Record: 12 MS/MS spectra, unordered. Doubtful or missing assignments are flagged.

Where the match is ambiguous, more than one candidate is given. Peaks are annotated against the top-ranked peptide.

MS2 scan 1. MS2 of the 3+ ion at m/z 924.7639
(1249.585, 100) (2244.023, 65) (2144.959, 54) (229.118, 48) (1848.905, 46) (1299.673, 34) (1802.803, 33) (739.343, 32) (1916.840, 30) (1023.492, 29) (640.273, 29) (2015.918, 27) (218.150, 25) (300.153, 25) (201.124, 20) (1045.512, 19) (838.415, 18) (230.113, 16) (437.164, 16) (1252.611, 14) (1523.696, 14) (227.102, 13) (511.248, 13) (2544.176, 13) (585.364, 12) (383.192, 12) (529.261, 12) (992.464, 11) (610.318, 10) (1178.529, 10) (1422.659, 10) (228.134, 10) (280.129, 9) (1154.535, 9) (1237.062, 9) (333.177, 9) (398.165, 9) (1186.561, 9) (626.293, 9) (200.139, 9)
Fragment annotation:
m/z 218.150: y2 +AK
m/z 333.177: y3 +D
m/z 640.273: y5 +C[+57.0215]F
m/z 739.343: y6 +V
m/z 838.415: y7 +V
m/z 1023.492: y9 +GQ
m/z 1249.585: y11 +PE
m/z 2144.959: y19
m/z 2244.023: y20 +V
m/z 1237.062: y22 2+ +TQ
m/z 2544.176: y23 +A
m/z 229.118: b2 +ID
m/z 300.153: b3 +A
m/z 529.261: b5 +TQ
m/z 992.464: b9
m/z 1422.659: b13
m/z 1523.696: b14 +T
m/z 200.139: y2-H2O
m/z 383.192: b4-H2O
m/z 511.248: b5-H2O
m/z 610.318: b6-H2O
m/z 2015.918: b19-H2O
m/z 201.124: a2
m/z 227.102: int(PE)
m/z 228.134: int(QV)
m/z 230.113: int(TQ)
Best match: IDATQVEVNPFGETPEGQVVC[+57.0215]FDAK, carrying a sodium ion in place of a proton (+21.982 Da) at an undetermined site
Match confidence: 90%
Source protein: Succinate--CoA ligase [GDP-forming] subunit beta, mitochondrial (Suclg2, Q9Z2I8)

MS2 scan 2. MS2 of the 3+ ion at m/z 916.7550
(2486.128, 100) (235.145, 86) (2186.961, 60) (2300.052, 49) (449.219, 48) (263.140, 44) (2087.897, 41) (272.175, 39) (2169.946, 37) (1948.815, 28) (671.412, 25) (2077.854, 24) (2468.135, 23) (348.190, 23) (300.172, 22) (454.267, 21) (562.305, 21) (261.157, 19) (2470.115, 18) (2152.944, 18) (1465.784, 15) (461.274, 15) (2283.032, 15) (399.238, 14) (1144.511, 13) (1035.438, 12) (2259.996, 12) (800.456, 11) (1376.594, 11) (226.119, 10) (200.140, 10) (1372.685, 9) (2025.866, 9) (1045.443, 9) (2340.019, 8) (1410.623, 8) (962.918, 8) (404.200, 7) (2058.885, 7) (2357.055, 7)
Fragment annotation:
m/z 261.157: y2 +NK
m/z 348.190: y3 +S
m/z 461.274: y4 +L
m/z 671.412: y6 +PI
m/z 800.456: y7 +E
m/z 1372.685: y12
m/z 962.918: y16 2+
m/z 2087.897: y17 +Y
m/z 2186.961: y18 +V
m/z 2300.052: y19 +L
m/z 2486.128: y20 +W
m/z 263.140: b2 +YV
m/z 449.219: b3 +W
m/z 562.305: b4 +L
m/z 1376.594: b10
m/z 1948.815: b15
m/z 2077.854: b16 +E
m/z 1035.438: y17-H2O 2+
m/z 2169.946: y18-NH3
m/z 2283.032: y19-NH3
m/z 2468.135: y20-H2O
m/z 2470.115: b20-H2O
m/z 235.145: a2
m/z 226.119: int(QP)
m/z 272.175: int(WL-CO)
m/z 300.172: int(WL)
m/z 399.238: int(VWL)
Best match: YVWLVYEQEQPLSC[+57.0215]DEPILSNK plus a calcium ion in place of two protons (+37.947 Da), site not determined
Match confidence: 90%
Source protein: Phosphatidylethanolamine-binding protein 1 (Pebp1, P70296)

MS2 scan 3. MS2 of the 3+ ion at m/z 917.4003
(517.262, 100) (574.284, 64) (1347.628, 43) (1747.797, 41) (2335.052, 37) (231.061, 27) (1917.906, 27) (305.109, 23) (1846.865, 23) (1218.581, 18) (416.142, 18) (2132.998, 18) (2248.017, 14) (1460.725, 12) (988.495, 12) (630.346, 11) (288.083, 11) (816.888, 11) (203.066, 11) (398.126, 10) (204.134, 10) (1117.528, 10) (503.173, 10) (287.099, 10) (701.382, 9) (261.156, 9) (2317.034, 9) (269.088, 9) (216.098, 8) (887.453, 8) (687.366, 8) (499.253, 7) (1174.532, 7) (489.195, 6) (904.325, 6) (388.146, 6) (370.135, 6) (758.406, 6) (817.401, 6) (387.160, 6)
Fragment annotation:
m/z 204.134: y2 +GK
m/z 517.262: y5 +PSE
m/z 630.346: y6 +L
m/z 701.382: y7 +A
m/z 988.495: y10 +ASE
m/z 1117.528: y11 +E
m/z 1218.581: y12 +T
m/z 1460.725: y14 +GK[+57.0215]
m/z 816.888: y16 2+ +GD
m/z 1747.797: y17 +D
m/z 1846.865: y18 +V
m/z 1917.906: y19 +A
m/z 2132.998: y21 +SQ
m/z 2248.017: y22 +D
m/z 2335.052: y23 +S
m/z 231.061: b2 +DD
m/z 288.083: b3 +G
m/z 416.142: b4 +Q
m/z 503.173: b5 +S
m/z 904.325: b9
m/z 499.253: y5-H2O
m/z 2317.034: y23-H2O
m/z 398.126: b4-H2O
m/z 203.066: a2
m/z 388.146: a4
m/z 216.098: int(QS)
Best match: DDGQSDSQAVDGDGK[+57.0215]TEASEALPSEGK
Match confidence: 60%
Alternatives: DDGQSDSQAVDGD[+57.0215]GKTEASEALPSEGK (prob. 10%)

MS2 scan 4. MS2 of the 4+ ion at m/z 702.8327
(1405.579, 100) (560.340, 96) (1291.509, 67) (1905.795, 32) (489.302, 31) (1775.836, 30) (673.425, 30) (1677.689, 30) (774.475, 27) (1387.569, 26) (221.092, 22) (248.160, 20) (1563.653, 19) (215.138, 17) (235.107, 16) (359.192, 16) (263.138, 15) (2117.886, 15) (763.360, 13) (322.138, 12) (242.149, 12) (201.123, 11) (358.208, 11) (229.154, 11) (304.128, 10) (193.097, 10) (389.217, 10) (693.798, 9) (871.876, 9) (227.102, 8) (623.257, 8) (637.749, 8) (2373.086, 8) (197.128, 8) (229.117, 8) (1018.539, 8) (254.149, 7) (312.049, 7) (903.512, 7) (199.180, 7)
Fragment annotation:
m/z 248.160: y2 +TK
m/z 489.302: y4 +LQ
m/z 560.340: y5 +A
m/z 673.425: y6 +I
m/z 774.475: y7 +T
m/z 903.512: y8 +E
m/z 1018.539: y9 +D
m/z 1775.836: y15
m/z 221.092: b2 +YG
m/z 322.138: b3 +T
m/z 1563.653: b14
m/z 1677.689: b15 +N
m/z 1905.795: b17 +LD
m/z 358.208: y3-H2O
m/z 359.192: y3-NH3
m/z 304.128: b3-H2O
m/z 2117.886: b19-H2O
m/z 193.097: a2
m/z 197.128: int(TI-H2O)
m/z 201.123: int(IS)
m/z 215.138: int(TI)
m/z 227.102: int(PE)
m/z 229.117: int(LD)
m/z 242.149: int(LQ)
Best match: YGTISPEEGVSYLENLDETIALQTK with a calcium ion in place of two protons (+37.947 Da); the site is not settled
Match confidence: 90%
Source protein: Secretogranin-3 (Scg3, P47867)

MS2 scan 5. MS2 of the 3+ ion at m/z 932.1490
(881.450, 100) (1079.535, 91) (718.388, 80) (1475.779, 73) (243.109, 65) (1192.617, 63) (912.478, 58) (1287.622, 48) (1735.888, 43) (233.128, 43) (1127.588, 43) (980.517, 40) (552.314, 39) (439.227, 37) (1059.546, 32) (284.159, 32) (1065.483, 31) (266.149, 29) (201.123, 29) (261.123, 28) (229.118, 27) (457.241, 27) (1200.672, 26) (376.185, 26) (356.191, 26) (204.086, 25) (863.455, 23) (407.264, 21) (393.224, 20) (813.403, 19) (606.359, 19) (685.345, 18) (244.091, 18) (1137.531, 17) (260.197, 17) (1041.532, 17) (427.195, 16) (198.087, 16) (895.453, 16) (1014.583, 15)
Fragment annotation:
m/z 260.197: y2 +LK
m/z 407.264: y3 +F
m/z 606.359: y5 +AQ
m/z 863.455: y7 +EQ
m/z 1079.535: y9 +SE
m/z 1192.617: y10 +L
m/z 1475.779: y13 +PSV
m/z 1735.888: y15 +PY
m/z 243.109: b2 +[+57.0215]-GQ
m/z 356.191: b3 +L
m/z 457.241: b4 +T
m/z 685.345: b6 +ID
m/z 813.403: b7 +Q
m/z 912.478: b8 +V
m/z 1059.546: b9 +F
m/z 439.227: b4-H2O
m/z 552.314: b5-H2O
m/z 895.453: b8-NH3
m/z 1041.532: b9-H2O
m/z 201.123: int(LS)
m/z 229.118: int(ID)
m/z 233.128: int(PY-CO)
m/z 244.091: int(DQ)
m/z 261.123: int(PY)
m/z 266.149: int(PSV-H2O)
m/z 284.159: int(PSV)
Best match: [+57.0215]-GQLTIDQVFPYPSVLSEEQAQFLK
Match confidence: 70%

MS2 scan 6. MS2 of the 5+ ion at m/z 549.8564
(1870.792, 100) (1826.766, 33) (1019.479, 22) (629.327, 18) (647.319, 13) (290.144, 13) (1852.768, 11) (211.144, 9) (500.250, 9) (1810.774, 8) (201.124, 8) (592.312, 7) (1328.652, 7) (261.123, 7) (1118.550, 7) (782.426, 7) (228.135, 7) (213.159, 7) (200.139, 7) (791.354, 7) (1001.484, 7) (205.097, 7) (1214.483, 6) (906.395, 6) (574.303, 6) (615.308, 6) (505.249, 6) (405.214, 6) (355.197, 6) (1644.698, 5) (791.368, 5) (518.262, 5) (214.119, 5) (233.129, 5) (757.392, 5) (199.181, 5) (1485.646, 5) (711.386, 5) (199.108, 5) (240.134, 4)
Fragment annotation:
m/z 290.144: y2 +DR
m/z 629.327: y5 +PLE
m/z 1644.698: y13
m/z 1870.792: y15 +PE
m/z 355.197: b3 +EKP
m/z 518.262: b4 +Y
m/z 1852.768: y15-H2O
m/z 240.134: b2-H2O
m/z 500.250: b4-H2O
m/z 647.319: b5-H2O
m/z 211.144: int(PI)
m/z 214.119: int(NV)
m/z 233.129: int(PY-CO)
m/z 261.123: int(PY)
Best match: EKPYFPIPEDC[+57.0215]TFIQNVPLEDR + a calcium ion in place of two protons (+37.947 Da) (site open)
Match confidence: 40%

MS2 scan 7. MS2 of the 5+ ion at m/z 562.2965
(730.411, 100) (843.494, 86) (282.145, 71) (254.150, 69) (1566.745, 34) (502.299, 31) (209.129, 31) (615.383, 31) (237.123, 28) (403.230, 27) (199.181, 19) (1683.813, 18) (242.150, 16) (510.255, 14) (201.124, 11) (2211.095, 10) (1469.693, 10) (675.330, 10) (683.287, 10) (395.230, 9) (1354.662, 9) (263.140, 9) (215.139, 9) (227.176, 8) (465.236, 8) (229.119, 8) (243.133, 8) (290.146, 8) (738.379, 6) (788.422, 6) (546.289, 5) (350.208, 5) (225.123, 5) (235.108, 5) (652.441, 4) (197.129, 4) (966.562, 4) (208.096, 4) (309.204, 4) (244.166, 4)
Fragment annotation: none
Best match: no reliable match

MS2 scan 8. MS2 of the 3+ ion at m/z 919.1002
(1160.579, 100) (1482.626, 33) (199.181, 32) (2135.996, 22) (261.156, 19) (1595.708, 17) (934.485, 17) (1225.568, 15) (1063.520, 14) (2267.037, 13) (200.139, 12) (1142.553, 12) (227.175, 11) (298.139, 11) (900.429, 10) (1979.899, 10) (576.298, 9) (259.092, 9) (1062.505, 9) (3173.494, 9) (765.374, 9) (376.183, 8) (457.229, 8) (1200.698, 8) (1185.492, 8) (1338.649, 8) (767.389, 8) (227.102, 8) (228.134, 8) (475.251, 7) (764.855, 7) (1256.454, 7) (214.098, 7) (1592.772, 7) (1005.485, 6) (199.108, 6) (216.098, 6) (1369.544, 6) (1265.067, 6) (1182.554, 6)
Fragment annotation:
m/z 261.156: y2 +NK
m/z 376.183: y3 +D
m/z 475.251: y4 +V
m/z 576.298: y5 +T
m/z 934.485: y9
m/z 1063.520: y10 +E
m/z 1160.579: y11 +P
m/z 2135.996: y20
m/z 1265.067: y23 2+ +DDY
m/z 227.175: b2 +LI
m/z 457.229: b4 +DD
m/z 1185.492: b10
m/z 1482.626: b13 +PAE
m/z 1595.708: b14 +L
m/z 199.181: a2
m/z 199.108: int(EP-CO)
m/z 227.102: int(EP)
m/z 298.139: int(EPA)
Best match: LIDDYGVEEEPAELPEGTSLTVDNK with a sodium ion in place of a proton (+21.982 Da) (unlocalised)
Match confidence: 90%
Source protein: Transcriptional activator protein Pur-alpha (Pura, P42669)

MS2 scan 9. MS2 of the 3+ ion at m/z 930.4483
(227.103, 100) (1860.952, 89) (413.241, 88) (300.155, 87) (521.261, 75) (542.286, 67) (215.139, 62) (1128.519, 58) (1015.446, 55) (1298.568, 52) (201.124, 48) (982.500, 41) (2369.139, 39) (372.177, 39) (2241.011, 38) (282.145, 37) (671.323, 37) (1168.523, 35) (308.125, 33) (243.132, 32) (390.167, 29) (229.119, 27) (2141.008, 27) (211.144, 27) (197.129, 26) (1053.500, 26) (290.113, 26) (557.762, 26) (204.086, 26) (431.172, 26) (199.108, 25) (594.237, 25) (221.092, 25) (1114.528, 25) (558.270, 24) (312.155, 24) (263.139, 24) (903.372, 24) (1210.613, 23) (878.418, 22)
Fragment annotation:
m/z 982.500: y8
m/z 2141.008: y19
m/z 1128.519: y20 2+ +D
m/z 2369.139: y21 +I
m/z 221.092: b2 +YG
m/z 308.125: b3 +S
m/z 290.113: b3-H2O
m/z 2241.011: b20-NH3
Best match: YGSIIDTIYQASGSTIDWTYSQGIK + a sodium ion in place of a proton (+21.982 Da) (site open)
Match confidence: 40%

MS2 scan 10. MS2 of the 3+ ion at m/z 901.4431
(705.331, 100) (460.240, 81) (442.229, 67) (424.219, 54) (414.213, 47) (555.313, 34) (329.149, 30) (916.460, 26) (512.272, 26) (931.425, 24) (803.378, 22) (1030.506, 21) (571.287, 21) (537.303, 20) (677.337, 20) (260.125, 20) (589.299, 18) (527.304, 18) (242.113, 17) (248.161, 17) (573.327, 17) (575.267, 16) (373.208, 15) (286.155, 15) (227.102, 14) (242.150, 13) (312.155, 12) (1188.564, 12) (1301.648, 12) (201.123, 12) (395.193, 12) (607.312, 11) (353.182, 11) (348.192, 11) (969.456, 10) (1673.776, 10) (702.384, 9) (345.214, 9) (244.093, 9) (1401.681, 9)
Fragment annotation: none
Best match: unknown

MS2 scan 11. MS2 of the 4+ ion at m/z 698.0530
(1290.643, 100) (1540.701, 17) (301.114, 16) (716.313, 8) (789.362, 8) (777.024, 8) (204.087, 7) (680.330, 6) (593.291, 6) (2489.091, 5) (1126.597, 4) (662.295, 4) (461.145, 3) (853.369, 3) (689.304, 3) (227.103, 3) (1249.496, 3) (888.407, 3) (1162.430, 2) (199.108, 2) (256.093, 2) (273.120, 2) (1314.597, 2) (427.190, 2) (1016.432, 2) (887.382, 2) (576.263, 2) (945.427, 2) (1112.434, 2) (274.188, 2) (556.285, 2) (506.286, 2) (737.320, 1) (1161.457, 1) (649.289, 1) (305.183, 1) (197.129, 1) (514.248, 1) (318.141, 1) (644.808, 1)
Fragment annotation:
m/z 305.183: y3 +SAK
m/z 556.285: y5 +HN
m/z 716.313: y6 +C[+57.0215]
m/z 853.369: y7 +H
m/z 427.190: y7 2+
m/z 1016.432: y8 +Y
m/z 1314.597: y12
m/z 1540.701: y14 +PE
m/z 777.024: y21 3+
m/z 2489.091: y22 +C[+57.0215]
m/z 301.114: b2 +[+57.0215]-DQ
m/z 461.145: b3 +C[+57.0215]
m/z 1112.434: b9
m/z 1249.496: b10 +H
m/z 887.382: b16 2+
m/z 649.289: y12-NH3 2+
m/z 273.120: a2
Best match: [+57.0215]-DQC[+57.0215]PGDRPEHPEAGGIYHC[+57.0215]HNSAK
Match confidence: 35%
Alternatives: D[+57.0215]QC[+57.0215]PGDRPEHPEAGGIYHC[+57.0215]HNSAK (prob. 5%)

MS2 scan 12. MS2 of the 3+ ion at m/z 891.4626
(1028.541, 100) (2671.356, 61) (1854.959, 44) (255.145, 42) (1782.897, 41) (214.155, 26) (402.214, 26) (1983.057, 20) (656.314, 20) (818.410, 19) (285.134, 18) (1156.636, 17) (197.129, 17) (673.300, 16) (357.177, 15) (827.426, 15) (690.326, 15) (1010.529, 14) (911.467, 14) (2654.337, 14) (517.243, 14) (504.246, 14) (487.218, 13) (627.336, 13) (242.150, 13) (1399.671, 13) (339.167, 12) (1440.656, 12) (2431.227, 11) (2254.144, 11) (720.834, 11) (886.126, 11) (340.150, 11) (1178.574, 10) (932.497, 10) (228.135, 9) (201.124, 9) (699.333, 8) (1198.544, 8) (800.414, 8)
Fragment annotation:
m/z 255.145: y2 +HV
m/z 402.214: y3 +F
m/z 517.243: y4 +D
m/z 1028.541: y9
m/z 1156.636: y10 +K
m/z 1983.057: y18
m/z 2431.227: y21 +DFW
m/z 242.150: b2 +QI
m/z 357.177: b3 +D
m/z 504.246: b4 +F
m/z 690.326: b5 +W
m/z 1854.959: b16
m/z 1010.529: y9-H2O
m/z 339.167: b3-H2O
m/z 340.150: b3-NH3
m/z 487.218: b4-NH3
m/z 673.300: b5-NH3
m/z 800.414: b6-H2O
m/z 1399.671: b12-H2O
m/z 2254.144: b20-NH3
m/z 214.155: a2
m/z 201.124: int(TV)
m/z 228.135: int(QV)
m/z 285.134: int(FH)
m/z 627.336: int(PLTTVD)
Best match: QIDFWKPDSATQVKPLTTVDFHV
Match confidence: 99%
Molecular formula: C124H186N30O36
Monoisotopic mass: 2671.3646 Da
Explained intensity: 65%
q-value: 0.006
Source protein: Carboxypeptidase B (Cpb1, B2RS76)
Residues the ladder does not order: Q1-I2, K6-V13, P15-L16, T17-V19, H22-V23

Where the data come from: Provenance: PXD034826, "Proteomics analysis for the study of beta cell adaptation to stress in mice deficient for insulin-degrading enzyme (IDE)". Taxon: Mus musculus. Cleaved with trypsin. Instrument for these spectra: timsTOF. Fragments with a clear isotope pattern were recalculated as singly charged ions.